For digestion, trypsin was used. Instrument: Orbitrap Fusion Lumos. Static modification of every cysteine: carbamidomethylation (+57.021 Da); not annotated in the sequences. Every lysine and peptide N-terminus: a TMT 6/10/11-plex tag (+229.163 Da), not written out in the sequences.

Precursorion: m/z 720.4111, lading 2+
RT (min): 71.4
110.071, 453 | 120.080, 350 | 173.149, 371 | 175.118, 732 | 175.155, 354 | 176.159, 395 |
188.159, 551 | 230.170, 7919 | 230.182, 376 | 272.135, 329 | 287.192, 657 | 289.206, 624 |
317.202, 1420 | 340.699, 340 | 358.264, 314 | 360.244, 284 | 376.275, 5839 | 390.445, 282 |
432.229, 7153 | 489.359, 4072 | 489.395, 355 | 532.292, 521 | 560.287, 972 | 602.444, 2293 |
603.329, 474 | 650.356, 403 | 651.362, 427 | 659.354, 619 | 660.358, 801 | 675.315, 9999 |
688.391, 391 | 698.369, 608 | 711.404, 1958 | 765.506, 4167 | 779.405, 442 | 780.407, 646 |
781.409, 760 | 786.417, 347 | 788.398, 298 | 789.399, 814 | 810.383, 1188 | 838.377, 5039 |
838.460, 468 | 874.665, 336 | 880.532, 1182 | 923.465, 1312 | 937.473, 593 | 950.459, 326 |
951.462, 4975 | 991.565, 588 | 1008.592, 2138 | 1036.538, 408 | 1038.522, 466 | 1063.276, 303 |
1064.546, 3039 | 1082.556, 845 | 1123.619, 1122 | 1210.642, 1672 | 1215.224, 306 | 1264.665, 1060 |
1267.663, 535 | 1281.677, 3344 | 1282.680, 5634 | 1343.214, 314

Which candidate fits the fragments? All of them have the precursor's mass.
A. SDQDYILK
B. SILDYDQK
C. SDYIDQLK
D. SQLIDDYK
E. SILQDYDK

Final answer: A, SDQDYILK. Matched b and y ions stand at 14 for A, 4 for B, 8 for C, 4 for D and 4 for E.

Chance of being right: 0.99
Peak annotations: whole tag 230.170 | a_1 289.206 | b_1 317.202 | y_1-H2O 358.264 | y_1 376.275 | b_2 432.229 | y_2 489.359 | a_3 532.292 | b_3 560.287 | y_3 602.444 | b_4 675.315 | precursor-H2O++ 711.404 | y_4 765.506 | a_5 810.383 | b_5 838.377 | y_5 880.532 | a_6 923.465 | b_6 951.462 | y_6-NH3 991.565 | y_6 1008.592 | b_7 1064.546 | y_7 1123.619